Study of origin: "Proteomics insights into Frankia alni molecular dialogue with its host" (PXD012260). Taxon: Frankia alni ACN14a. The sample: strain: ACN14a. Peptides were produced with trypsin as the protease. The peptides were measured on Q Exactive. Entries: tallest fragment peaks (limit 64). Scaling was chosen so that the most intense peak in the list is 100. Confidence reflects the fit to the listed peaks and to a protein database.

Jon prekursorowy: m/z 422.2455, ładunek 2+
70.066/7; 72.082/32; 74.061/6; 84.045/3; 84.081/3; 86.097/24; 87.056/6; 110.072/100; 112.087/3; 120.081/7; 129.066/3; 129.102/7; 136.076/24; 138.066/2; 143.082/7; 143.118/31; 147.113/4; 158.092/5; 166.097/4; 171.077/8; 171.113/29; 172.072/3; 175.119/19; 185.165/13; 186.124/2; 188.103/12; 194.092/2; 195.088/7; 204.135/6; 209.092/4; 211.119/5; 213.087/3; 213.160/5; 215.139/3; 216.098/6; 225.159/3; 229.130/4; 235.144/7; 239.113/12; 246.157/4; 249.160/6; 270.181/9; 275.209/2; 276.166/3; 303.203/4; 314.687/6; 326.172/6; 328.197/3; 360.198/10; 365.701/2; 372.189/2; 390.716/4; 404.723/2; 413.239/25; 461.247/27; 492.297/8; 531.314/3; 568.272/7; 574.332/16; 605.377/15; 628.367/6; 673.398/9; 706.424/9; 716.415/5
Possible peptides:
* HTLFVAR (prob. 99%)
Molecular formula: C39H62N12O9; Error: +0.2 ppm; Matched intensity: 46%; Cleavages seen: 5 of 6; Organism: Frankia alni; Neutral mass: 842.476 Da; Order taken from the database: F4-V5
Identified fragments:
72.082,imm(V)
74.061,imm(T)
86.097,imm(L/I)
110.072,imm(H)
112.087,imm(R-NH3)
120.081,imm(F)
158.092,y1-NH3
175.119,y1
211.119,a2
215.139,internal TL
229.130,y2-NH3
239.113,b2
246.157,y2
328.197,y3-NH3
413.239,p-H2O 2+
492.297,y4
605.377,y5
706.424,y6
Probable second peptide in the scan: AVVITGAGR (2+), giving b2 171.113, b3 270.181, y4 360.198, y5 461.247, y6 574.332, y7 673.398